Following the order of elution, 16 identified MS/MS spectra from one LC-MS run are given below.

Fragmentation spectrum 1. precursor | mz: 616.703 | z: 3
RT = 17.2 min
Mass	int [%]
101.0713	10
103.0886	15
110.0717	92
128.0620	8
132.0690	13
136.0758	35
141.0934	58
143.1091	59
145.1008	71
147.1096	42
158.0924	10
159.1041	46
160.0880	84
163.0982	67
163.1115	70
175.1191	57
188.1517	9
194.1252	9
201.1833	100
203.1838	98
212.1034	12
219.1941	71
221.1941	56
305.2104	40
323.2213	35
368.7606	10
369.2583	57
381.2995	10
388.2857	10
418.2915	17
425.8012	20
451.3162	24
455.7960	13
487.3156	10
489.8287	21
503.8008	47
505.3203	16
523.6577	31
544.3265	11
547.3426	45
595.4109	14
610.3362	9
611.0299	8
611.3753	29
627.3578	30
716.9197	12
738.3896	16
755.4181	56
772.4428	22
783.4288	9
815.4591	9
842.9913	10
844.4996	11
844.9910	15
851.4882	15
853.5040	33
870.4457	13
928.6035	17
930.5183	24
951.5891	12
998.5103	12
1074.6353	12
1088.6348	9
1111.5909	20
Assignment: [+304.2054]-K[+304.2054]LQDQPNIQR (near certain, 99%)
PTMs: an iTRAQ 8-plex tag on the N-terminus and an iTRAQ 8-plex tag on K1
Theoretical neutral mass: 1847.0839 Da
Observed mass: 1847.087 Da
Ion assignments: immonium Q 101.0713, y1-NH3 158.0924, y1 175.1191, cleaved tag 305.2104, b1++ 369.2583, b2++ 425.8012, b3++ 489.8287, b4++ 547.3426, y5-NH3 610.3362, prec-NH3+++ 611.0299, b5++ 611.3753, y5 627.3578, b7++ 716.9197, y6-NH3 738.3896, y6 755.4181, y7 870.4457, y8 998.5103, y9 1111.5909

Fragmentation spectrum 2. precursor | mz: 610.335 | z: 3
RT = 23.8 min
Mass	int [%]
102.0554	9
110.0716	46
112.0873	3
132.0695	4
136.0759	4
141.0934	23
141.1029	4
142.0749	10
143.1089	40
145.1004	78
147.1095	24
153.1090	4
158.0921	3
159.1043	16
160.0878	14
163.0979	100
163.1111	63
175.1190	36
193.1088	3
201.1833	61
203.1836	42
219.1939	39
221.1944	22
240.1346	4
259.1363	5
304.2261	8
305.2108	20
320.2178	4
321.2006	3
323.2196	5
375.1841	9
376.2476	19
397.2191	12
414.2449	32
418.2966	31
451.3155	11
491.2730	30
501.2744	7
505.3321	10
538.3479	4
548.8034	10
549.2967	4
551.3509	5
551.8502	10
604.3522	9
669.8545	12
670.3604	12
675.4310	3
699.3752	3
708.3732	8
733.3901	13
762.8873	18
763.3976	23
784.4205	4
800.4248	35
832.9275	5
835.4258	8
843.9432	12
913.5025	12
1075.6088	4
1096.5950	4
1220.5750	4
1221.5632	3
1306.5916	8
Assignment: [+304.2054]-ADLEC[+45.9877]TK[+304.2054]PAAR (very likely, 90%)
Observed mass: 1827.983 Da
Ion assignments: immonium E 102.0554, immonium R-NH3 112.0873, y1-NH3 158.0921, y1 175.1190, cleaved tag 305.2108, b1 376.2476, y4-NH3 397.2191, y4 414.2449, b2 491.2730, y7++ 548.8034, b3 604.3522, y9++ 669.8545, y9++ M+1 670.3604, b7-H2O++ 699.3752, b7++ 708.3732, b4 733.3901, y7 1096.5950

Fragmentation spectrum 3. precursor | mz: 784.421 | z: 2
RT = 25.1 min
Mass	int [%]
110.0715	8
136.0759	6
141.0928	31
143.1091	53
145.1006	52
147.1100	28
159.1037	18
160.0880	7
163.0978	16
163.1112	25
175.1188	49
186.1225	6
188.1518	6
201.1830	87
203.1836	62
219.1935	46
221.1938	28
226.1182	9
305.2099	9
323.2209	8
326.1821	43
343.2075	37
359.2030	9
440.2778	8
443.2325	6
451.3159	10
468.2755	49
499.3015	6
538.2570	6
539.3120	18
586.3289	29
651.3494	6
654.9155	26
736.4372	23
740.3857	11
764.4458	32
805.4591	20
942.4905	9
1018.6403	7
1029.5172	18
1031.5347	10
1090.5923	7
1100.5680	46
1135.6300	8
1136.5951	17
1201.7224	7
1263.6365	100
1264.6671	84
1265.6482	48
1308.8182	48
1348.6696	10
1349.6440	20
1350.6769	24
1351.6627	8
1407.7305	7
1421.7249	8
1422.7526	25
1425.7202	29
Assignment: [+304.2054]-YASNLESGVPAR (near certain, 99%)
PTMs: an iTRAQ 8-plex tag on the N-terminus
Theoretical neutral mass: 1566.8309 Da
Observed mass: 1566.827 Da
Ion assignments: immonium Y 136.0759, y1 175.1188, cleaved tag 305.2099, y3-NH3 326.1821, y3 343.2075, a1 440.2778, b1 468.2755, y5 499.3015, b2 539.3120, y6 586.3289, b4 740.3857, y9 942.4905, y11 1100.5680

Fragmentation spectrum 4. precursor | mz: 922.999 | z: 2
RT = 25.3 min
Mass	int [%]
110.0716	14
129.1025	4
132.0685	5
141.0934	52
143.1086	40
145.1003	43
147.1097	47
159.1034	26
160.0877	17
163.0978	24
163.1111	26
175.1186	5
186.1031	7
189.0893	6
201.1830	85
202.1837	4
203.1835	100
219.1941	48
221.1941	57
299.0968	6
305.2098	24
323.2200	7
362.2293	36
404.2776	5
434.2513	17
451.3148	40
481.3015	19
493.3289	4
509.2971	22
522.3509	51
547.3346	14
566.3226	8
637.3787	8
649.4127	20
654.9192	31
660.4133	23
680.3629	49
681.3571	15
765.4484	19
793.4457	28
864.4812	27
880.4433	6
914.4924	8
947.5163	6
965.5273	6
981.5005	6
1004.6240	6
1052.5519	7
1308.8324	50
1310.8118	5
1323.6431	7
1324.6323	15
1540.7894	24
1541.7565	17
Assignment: [+304.2054]-GFGNIATNEDAK[+304.2054] (near certain, 99%)
PTMs: an iTRAQ 8-plex tag on the N-terminus and an iTRAQ 8-plex tag on K12
Theoretical neutral mass: 1843.9890 Da
Observed mass: 1843.983 Da
Ion assignments: cleaved tag 305.2098, b1 362.2293, y1 451.3148, a2 481.3015, b2 509.2971, y2 522.3509, b3 566.3226, y3 637.3787, b4 680.3629, a5 765.4484, b5 793.4457, b6 864.4812, prec-NH3++ 914.4924, b7-H2O 947.5163, b7 965.5273, y6 981.5005, y7 1052.5519, b10 1323.6431

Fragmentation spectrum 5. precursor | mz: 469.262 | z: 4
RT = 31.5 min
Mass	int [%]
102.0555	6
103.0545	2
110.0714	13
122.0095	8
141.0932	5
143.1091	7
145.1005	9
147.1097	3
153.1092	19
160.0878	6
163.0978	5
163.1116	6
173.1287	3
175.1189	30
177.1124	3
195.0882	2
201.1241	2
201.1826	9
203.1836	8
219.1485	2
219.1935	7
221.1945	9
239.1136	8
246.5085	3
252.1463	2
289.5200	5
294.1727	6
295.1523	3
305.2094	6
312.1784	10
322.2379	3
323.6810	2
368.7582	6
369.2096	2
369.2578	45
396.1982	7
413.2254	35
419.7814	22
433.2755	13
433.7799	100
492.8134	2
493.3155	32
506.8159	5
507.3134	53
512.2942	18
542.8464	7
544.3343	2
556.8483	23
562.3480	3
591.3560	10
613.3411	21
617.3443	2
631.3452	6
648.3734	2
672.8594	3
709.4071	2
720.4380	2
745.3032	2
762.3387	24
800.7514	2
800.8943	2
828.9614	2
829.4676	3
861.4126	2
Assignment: [+304.2054]-K[+304.2054]EFVC[+45.9877]TVTHR (very likely, 90%)
Observed mass: 1873.019 Da
Ion assignments: immonium E 102.0555, immonium H 110.0714, internal TV-CO 173.1287, y1 175.1189, internal TV 201.1241, internal TH 239.1136, y2-NH3 295.1523, y2 312.1784, b1++ 369.2578, y3-NH3 396.1982, y3 413.2254, b2++ 433.7799, b3++ 507.3134, y4 512.2942, b4++ 556.8483, y5 613.3411, b5++ 631.3452, b6-H2O++ 672.8594, y6-NH3 745.3032, y6 762.3387, y7 861.4126

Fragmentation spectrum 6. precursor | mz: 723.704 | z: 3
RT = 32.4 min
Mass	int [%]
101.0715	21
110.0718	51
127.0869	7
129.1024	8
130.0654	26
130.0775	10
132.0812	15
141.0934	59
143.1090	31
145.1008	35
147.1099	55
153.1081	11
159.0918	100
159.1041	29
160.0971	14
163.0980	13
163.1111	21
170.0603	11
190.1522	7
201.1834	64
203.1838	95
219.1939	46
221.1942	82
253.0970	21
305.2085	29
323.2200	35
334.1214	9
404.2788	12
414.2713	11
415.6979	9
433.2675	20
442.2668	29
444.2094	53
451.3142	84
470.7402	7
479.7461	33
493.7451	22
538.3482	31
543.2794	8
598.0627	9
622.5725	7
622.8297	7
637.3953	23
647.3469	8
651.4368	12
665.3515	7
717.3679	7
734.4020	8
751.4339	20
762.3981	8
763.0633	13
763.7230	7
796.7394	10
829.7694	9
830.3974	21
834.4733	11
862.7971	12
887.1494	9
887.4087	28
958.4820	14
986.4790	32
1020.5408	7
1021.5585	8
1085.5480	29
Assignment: [+304.2054]-HGTDDGVVWM[+15.9949]NWK[+304.2054] (near certain, 98%)
PTMs: an iTRAQ 8-plex tag on the N-terminus, oxidation on M10 and an iTRAQ 8-plex tag on K13
Theoretical neutral mass: 2168.0934 Da
Observed mass: 2168.090 Da
Ion assignments: immonium H 110.0718, immonium W 159.0918, immonium W M+1 160.0971, cleaved tag 305.2085, a1 414.2713, b5++ 415.6979, b1 442.2668, b6++ 444.2094, y1 451.3142, b7++ 493.7451, b8++ 543.2794, y2 637.3953, y3-NH3 734.4020, y3 751.4339, b5 830.3974, y4-CH4SO 834.4733, b6 887.4087, a7 958.4820, b7 986.4790, b8 1085.5480

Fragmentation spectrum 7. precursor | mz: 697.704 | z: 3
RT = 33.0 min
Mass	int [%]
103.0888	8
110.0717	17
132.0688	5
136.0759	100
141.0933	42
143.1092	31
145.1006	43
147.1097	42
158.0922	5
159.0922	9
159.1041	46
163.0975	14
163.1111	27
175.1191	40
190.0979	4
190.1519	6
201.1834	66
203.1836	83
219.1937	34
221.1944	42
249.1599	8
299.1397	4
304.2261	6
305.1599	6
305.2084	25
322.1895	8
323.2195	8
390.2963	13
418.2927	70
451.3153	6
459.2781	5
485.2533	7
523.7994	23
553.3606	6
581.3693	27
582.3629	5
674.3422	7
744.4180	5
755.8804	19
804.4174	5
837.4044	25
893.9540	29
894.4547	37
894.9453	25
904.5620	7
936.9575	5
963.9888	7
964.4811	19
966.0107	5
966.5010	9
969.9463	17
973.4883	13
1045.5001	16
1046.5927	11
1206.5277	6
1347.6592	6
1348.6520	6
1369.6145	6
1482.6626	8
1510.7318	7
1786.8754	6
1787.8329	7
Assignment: [+304.2054]-LYYGEDEK[+304.2054]YFR (near certain, 99%)
PTMs: an iTRAQ 8-plex tag on the N-terminus and an iTRAQ 8-plex tag on K8
Theoretical neutral mass: 2090.0934 Da
Observed mass: 2090.090 Da
Ion assignments: immonium Y 136.0759, y1-NH3 158.0922, y1 175.1191, y2-NH3 305.1599, y2 322.1895, a1 390.2963, b1 418.2927, y4++ 459.2781, y3 485.2533, y5++ 523.7994, a2 553.3606, b2 581.3693, y8++ 674.3422, b3 744.4180, y9++ 755.8804, y10++ 837.4044, b6 1045.5001, y5 1046.5927, y8 1347.6592, y8 M+1 1348.6520, y9 1510.7318

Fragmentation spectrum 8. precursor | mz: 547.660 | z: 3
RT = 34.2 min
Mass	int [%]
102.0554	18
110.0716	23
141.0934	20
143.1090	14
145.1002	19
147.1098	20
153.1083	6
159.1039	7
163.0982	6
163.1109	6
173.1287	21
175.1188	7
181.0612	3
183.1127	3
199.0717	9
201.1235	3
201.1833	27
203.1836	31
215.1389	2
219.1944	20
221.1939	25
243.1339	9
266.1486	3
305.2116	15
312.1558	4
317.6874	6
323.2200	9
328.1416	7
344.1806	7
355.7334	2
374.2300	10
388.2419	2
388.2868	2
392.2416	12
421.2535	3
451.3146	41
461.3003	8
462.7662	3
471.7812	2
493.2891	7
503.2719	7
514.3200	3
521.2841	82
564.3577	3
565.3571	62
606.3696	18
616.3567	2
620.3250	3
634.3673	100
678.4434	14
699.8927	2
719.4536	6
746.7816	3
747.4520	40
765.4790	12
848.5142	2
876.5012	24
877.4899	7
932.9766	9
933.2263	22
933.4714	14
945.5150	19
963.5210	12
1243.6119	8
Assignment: [+304.2054]-SELLESLNK[+304.2054] (near certain, 99%)
PTMs: an iTRAQ 8-plex tag on the N-terminus and an iTRAQ 8-plex tag on K9
Theoretical neutral mass: 1639.9606 Da
Observed mass: 1639.958 Da
Ion assignments: immonium E 102.0554, internal SL-CO 173.1287, internal SL-H2O 183.1127, internal SL 201.1235, internal EL-CO 215.1389, internal EL 243.1339, cleaved tag 305.2116, y4-H2O++ 374.2300, b1 392.2416, y1 451.3146, a2 493.2891, b2-H2O 503.2719, b2 521.2841, y2 565.3571, a3 606.3696, b3-H2O 616.3567, b3 634.3673, y3 678.4434, a4 719.4536, b4 747.4520, y4 765.4790, b5 876.5012, y5-NH3 877.4899, b6-H2O 945.5150, b6 963.5210

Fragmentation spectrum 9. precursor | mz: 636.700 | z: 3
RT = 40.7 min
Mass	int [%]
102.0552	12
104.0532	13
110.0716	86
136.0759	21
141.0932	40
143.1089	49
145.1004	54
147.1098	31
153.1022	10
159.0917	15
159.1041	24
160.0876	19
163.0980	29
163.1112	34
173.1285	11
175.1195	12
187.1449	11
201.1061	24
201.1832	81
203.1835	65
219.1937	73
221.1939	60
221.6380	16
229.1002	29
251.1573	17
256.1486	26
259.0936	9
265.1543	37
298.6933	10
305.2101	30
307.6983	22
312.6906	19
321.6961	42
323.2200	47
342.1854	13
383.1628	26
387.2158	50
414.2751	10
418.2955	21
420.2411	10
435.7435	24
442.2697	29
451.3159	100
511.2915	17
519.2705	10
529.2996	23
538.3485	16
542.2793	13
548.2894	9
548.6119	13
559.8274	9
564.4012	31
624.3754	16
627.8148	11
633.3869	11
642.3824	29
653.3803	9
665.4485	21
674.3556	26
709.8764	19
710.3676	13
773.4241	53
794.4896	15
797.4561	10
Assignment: [+304.2054]-HSLMPMLETLK[+304.2054] (near certain, 99%)
PTMs: an iTRAQ 8-plex tag on the N-terminus and an iTRAQ 8-plex tag on K11
Theoretical neutral mass: 1907.0834 Da
Observed mass: 1907.078 Da
Ion assignments: immonium E 102.0552, immonium M 104.0532, immonium H 110.0716, b1++ 221.6380, b2-H2O++ 256.1486, b2++ 265.1543, cleaved tag 305.2101, b3-H2O++ 312.6906, b3++ 321.6961, internal LMP 342.1854, b4++ 387.2158, a1 414.2751, b5++ 435.7435, b1 442.2697, y1 451.3159, b2-H2O 511.2915, b2 529.2996, y7-NH3++ 559.8274, y2 564.4012, b3-H2O 624.3754, b3 642.3824, y3 665.4485, b4 773.4241, y4 794.4896

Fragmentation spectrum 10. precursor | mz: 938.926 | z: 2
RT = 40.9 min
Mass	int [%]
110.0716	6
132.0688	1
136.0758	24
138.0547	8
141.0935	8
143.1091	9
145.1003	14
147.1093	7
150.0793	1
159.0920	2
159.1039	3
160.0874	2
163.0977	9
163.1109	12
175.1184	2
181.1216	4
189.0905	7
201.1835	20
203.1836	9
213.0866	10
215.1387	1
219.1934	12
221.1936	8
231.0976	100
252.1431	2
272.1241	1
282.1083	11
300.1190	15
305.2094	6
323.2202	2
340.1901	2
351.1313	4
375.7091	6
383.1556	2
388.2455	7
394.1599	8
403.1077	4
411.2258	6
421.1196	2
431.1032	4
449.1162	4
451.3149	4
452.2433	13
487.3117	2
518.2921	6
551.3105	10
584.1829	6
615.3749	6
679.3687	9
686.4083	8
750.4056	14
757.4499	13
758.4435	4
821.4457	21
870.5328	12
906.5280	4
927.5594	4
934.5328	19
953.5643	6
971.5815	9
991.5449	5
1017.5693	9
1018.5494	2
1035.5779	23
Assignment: [+304.2054]-M[+15.9949]VQAALTPDSC[+45.9877]YPD (very likely, 90%)
Observed mass: 1875.837 Da
Ion assignments: immonium Y 136.0758, y2-H2O 213.0866, internal LT 215.1387, y2 231.0976, internal PDS-H2O 282.1083, internal PDS 300.1190, cleaved tag 305.2094, y3 394.1599, internal PDSC[+45.9877] 449.1162, b1 452.2433, b2 551.3105, b3-CH4SO 615.3749, b3 679.3687, b4-CH4SO 686.4083, b4 750.4056, b5-CH4SO 757.4499, b5 821.4457, b6-CH4SO 870.5328, b6 934.5328, b7-CH4SO 971.5815, b7-H2O 1017.5693, b7-NH3 1018.5494, b7 1035.5779

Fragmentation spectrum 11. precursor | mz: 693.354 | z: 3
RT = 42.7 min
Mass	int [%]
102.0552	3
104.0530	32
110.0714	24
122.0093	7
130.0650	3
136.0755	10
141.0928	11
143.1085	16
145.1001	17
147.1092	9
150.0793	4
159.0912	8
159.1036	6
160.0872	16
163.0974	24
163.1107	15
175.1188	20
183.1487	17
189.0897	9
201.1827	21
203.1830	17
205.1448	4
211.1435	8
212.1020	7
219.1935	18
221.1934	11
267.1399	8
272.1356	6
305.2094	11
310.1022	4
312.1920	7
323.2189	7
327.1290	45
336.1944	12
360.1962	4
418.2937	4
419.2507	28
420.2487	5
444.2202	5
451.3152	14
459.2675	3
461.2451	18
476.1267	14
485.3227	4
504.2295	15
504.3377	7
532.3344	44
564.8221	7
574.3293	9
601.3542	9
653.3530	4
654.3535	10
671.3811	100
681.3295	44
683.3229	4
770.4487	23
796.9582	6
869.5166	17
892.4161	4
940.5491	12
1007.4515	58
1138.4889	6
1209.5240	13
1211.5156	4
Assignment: [+304.2054]-NIC[+45.9877]PNDMAVVPITANR (very likely, 90%)
Observed mass: 2077.040 Da
Ion assignments: immonium M 104.0530, y1 175.1188, internal PI-CO 183.1487, internal PI 211.1435, internal PN 212.1020, y2-NH3 272.1356, cleaved tag 305.2094, internal PIT 312.1920, internal PND 327.1290, y6++ 336.1944, y3 360.1962, b1 419.2507, y4-NH3 444.2202, y4 461.2451, internal C[+45.9877]PND 476.1267, a2 504.3377, b2 532.3344, y5 574.3293, y6-NH3 654.3535, y6 671.3811, b3 681.3295, y7 770.4487, y8 869.5166, b5 892.4161, y9 940.5491, b6 1007.4515, b7 1138.4889, b8 1209.5240

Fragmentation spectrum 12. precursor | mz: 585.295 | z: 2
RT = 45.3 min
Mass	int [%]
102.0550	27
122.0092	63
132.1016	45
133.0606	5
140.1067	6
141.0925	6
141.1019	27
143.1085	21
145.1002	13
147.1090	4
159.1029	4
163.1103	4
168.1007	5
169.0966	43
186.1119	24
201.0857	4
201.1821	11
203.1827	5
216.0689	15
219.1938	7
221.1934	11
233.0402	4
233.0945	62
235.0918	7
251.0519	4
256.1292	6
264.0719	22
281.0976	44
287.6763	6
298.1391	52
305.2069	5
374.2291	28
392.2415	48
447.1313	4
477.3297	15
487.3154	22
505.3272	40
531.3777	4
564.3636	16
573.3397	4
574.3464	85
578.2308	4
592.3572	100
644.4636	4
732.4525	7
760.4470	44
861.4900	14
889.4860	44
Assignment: [+304.2054]-SLSPAEC[+45.9877]L (very likely, 90%)
Observed mass: 1168.575 Da
Ion assignments: immonium E 102.0550, y1 132.1016, internal PA-CO 141.1019, internal PA 169.0966, internal AE 201.0857, internal SPA 256.1292, y2 281.0976, internal PAE 298.1391, b1 392.2415, internal PAEC[+45.9877] 447.1313, a2 477.3297, b2-H2O 487.3154, b2 505.3272, a3 564.3636, b3-H2O 574.3464, y5 578.2308, b3 592.3572, a5 732.4525, b5 760.4470, a6 861.4900, b6 889.4860

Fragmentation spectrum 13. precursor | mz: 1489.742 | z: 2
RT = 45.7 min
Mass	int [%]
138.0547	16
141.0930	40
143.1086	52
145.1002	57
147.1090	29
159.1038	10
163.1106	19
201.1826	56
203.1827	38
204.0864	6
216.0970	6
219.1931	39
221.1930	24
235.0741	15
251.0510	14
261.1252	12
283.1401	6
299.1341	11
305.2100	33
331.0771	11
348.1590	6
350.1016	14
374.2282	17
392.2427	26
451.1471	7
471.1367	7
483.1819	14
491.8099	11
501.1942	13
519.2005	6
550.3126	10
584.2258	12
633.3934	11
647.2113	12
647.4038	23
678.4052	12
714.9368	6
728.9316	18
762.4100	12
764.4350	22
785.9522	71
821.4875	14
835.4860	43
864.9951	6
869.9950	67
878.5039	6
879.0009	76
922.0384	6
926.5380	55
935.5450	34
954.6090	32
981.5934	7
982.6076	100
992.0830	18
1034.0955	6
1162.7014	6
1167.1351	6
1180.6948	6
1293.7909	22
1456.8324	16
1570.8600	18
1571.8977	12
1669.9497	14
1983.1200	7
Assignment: [+304.2054]-STGK[+304.2054]PTLYNVSLIM[+15.9949]SDTGGTC[+45.9877]Y (very likely, 90%)
Observed mass: 2977.469 Da
Ion assignments: internal TGG 216.0970, cleaved tag 305.2100, y2 331.0771, internal IM[+15.9949]S 348.1590, internal M[+15.9949]SD 350.1016, b1 392.2427, internal M[+15.9949]SDT 451.1471, y4-H2O 471.1367, b3 550.3126, y6 647.2113, b11-H2O++ 869.9950, b11++ 879.0009, b12-H2O++ 926.5380, b12++ 935.5450, a4 954.6090, b4 982.6076, b13++ 992.0830, b6-H2O 1162.7014, b6 1180.6948, b7 1293.7909, b10 1669.9497

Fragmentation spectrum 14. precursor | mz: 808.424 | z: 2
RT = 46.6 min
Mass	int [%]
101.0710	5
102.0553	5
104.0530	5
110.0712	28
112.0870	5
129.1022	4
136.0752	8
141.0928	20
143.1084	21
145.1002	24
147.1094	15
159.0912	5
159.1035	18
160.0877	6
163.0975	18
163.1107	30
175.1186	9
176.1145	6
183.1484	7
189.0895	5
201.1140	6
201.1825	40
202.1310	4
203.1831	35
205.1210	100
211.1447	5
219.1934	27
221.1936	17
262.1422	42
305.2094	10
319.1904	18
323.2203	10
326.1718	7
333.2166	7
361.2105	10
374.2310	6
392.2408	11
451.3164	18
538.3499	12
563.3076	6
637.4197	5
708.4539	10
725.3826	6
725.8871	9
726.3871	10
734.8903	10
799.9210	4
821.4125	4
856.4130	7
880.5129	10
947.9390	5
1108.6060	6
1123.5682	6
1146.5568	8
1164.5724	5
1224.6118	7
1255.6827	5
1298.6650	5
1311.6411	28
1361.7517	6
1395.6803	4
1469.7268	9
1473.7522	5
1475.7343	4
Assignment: [+304.2054]-STTMMIRPLDF (very likely, 90%)
PTMs: an iTRAQ 8-plex tag on the N-terminus
Theoretical neutral mass: 1614.8416 Da
Observed mass: 1614.833 Da
Ion assignments: immonium M 104.0530, immonium R-NH3 112.0870, b1 392.2408, b7++ 563.3076, b4 725.3826, b10++ 725.8871, b10++ M+1 726.3871, prec-NH3++ 799.9210, b5 856.4130, y9 1123.5682, y10 1224.6118

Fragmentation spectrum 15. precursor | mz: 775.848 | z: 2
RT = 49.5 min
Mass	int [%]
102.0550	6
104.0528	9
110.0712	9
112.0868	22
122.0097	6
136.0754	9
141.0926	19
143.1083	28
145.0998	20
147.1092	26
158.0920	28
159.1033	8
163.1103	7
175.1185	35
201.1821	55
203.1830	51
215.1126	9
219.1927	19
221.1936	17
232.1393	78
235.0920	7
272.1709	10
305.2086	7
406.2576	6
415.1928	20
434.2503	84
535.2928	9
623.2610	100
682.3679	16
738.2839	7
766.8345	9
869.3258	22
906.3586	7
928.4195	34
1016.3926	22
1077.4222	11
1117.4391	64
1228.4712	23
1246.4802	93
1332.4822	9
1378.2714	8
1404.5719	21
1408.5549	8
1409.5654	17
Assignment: [+304.2054]-ETFMDC[+45.9877]LEGR (very likely, 90%)
Observed mass: 1549.681 Da
Ion assignments: immonium E 102.0550, immonium M 104.0528, immonium R-NH3 112.0868, y1-NH3 158.0920, y1 175.1185, y2-NH3 215.1126, y2 232.1393, cleaved tag 305.2086, a1 406.2576, b1 434.2503, b2 535.2928, y5 623.2610, b3 682.3679, y6 738.2839, prec-H2O++ 766.8345, y7 869.3258, b5 928.4195, y8 1016.3926, b6 1077.4222, y9 1117.4391

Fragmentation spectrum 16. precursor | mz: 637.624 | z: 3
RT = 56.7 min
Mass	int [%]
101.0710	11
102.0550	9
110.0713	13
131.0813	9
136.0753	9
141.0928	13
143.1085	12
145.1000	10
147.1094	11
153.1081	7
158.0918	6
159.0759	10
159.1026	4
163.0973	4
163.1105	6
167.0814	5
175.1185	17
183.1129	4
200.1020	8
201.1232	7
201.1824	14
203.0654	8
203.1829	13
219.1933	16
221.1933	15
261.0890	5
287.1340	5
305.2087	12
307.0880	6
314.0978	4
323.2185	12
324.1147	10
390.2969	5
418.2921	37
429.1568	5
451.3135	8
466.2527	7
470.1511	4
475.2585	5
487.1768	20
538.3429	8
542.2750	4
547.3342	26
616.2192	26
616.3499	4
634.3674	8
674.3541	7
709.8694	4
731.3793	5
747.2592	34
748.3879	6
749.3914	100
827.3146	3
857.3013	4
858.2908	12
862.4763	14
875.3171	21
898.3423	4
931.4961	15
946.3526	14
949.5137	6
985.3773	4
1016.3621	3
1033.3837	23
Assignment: [+304.2054]-LESDISAQM[+15.9949]EYC[+45.9877]R (very likely, 90%)
Observed mass: 1909.850 Da
Ion assignments: immonium Q 101.0710, immonium E 102.0550, internal SA-CO 131.0813, immonium Y 136.0753, y1-NH3 158.0918, internal SA 159.0759, y1 175.1185, internal IS-H2O 183.1129, internal AQ 200.1020, internal IS 201.1232, internal SD 203.0654, internal SAQ 287.1340, cleaved tag 305.2087, y2-NH3 307.0880, y2 324.1147, a1 390.2969, b1 418.2921, y3-NH3 470.1511, y3 487.1768, b2 547.3342, y4 616.2192, b3-H2O 616.3499, b3 634.3674, b4-H2O 731.3793, b4 749.3914, y6-CH4SO 827.3146, b5 862.4763, b6-H2O 931.4961, b6 949.5137, y8-CH4SO 985.3773

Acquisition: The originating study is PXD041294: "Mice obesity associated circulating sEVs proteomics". The study asks how obesity changes the protein cargo of circulating small extracellular vesicles (sEVs) and how this affects breast cancer. Plasma sEVs from C57BL/6 mice fed a high fat diet or a matched control diet (4 female and 4 male each) were profiled by iTRAQ 8-plex quantitative proteomics, with all groups pooled into one labelled mixture. Recorded for this sample: organism: Mus musculus; strain: C57BL/6; material: circulating small extracellular vesicles from blood; extract: ultracentrifugation-purified small extracellular vesicles, tryptic peptides; diet: control diet and high fat diet samples mixed (iTRAQ). Proteolysis was carried out with trypsin. Acquisition was done on Q Exactive.